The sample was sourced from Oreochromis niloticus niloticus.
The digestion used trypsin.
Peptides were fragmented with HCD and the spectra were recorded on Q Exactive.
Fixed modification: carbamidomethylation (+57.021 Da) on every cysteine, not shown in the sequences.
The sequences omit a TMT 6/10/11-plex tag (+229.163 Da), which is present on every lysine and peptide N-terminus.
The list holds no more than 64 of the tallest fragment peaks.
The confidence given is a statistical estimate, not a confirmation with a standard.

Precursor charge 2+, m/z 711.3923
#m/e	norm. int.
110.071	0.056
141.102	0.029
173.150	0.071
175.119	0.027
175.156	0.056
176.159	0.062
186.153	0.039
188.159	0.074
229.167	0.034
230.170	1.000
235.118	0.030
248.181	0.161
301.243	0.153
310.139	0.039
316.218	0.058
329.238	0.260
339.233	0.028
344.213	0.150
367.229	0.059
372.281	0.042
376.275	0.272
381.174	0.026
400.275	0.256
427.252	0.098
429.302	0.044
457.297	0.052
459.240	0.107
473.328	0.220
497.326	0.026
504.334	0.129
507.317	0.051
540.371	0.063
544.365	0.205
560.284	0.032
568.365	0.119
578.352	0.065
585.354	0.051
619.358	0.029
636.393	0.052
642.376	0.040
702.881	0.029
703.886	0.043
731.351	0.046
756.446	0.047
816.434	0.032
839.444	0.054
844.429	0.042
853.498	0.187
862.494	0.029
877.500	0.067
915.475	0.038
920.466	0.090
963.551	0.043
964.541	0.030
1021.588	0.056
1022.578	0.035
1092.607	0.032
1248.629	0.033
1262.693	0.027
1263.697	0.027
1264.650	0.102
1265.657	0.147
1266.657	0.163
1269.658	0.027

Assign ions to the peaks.
230.170 intact tag; 316.218 a1; 344.213 b1; 376.275 y1; 459.240 b2; 507.317 y2; 560.284 b3; 578.352 y3; 702.881 p-NH3++; 731.351 b6; 844.429 b7; 862.494 y7; 915.475 b8; 963.551 y8

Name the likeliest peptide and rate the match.
NDTGGGIAMK, probability 99%

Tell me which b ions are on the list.
b1, b2, b3, b6, b7 and b8.

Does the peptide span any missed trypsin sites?
There are none.